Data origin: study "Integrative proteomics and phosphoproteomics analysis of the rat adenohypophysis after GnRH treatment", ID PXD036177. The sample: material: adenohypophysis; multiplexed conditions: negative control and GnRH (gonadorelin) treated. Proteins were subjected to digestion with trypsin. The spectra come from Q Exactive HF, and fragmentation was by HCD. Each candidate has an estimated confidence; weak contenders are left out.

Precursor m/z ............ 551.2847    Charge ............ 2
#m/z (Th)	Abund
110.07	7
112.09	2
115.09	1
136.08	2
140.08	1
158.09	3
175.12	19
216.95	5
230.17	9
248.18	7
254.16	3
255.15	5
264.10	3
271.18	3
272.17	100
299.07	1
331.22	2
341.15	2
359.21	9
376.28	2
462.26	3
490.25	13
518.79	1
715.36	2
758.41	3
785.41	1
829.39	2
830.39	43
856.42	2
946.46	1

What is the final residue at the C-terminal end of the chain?
R (arginine).

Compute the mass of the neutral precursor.
Take the m/z, subtract 1.00728, multiply what remains by 2, and you get 1100.555 Da.

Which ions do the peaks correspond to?
112.09 R-NH3 immonium | 158.09 y1-NH3 | 175.12 y1 | 230.17 intact tag | 254.16 y2-H2O | 255.15 y2-NH3 | 272.17 y2 | 331.22 a1 | 341.15 int PQD | 359.21 b1 | 462.26 a2 | 490.25 b2 | 715.36 b4 | 830.39 b5

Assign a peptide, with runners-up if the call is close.
(tmt)-EMPQDPR
Conf.: 0.95
Close rivals: none found

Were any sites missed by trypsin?
Count: 0.

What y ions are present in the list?
y1 and y2.